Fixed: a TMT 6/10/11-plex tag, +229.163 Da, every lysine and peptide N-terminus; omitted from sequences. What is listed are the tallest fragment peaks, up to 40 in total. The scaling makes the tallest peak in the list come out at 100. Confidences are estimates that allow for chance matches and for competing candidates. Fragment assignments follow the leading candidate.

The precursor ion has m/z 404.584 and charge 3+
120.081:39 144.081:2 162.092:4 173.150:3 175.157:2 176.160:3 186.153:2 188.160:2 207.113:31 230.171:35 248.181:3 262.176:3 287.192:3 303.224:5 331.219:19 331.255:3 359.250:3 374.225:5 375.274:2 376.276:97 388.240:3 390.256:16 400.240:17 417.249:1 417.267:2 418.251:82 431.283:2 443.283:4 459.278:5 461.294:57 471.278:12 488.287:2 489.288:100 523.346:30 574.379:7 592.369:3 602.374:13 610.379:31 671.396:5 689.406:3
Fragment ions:
* 376.276 = y1
* 523.346 = y2
* 262.176 = y2^2+
* 610.379 = y3
* 331.219 = b1
* 418.251 = b2
* 489.288 = b3
* 602.374 = b4
* 689.406 = b5
* 359.250 = y1-NH3
* 592.369 = y3-H2O
* 400.240 = b2-H2O
* 471.278 = b3-H2O
* 671.396 = b5-H2O
* 303.224 = a1
* 390.256 = a2
* 461.294 = a3
* 574.379 = a4
* 120.081 = imm F
* 230.171 = cleaved tag
First choice: TSAISFK [99%]
PTMs: only the fixed ones
Formula: C50[13C]8H96N10[15N]2O15
Calculated monoisotopic mass: 1210.7327 Da
Explained intensity: 88%
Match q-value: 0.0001
Protein's organism: Drosophila melanogaster
Neutral mass: 1210.730 Da
Order not fixed by the main ion series: none

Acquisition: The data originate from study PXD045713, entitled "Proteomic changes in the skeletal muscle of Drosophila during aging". Sample organism: Drosophila melanogaster. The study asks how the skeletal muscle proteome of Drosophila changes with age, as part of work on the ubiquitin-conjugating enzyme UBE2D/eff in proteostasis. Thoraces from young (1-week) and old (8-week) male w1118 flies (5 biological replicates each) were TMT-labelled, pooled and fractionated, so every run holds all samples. Thoraces (50 per sample) homogenised in 8 M urea, LysC/trypsin digestion, TMT 10-plex labelling, pooled, basic pH reverse-phase fractionation, acidic pH C18 nanoLC-MS/MS on Orbitrap Fusion, data-dependent HCD. Sample details: run type: fraction series; strain: w1118; material: thorax (skeletal muscle), male; mixed conditions: age 1 week and 8 weeks; fraction: 6. Digestion was done with trypsin. Instrument = Orbitrap Fusion; fragmentation = HCD.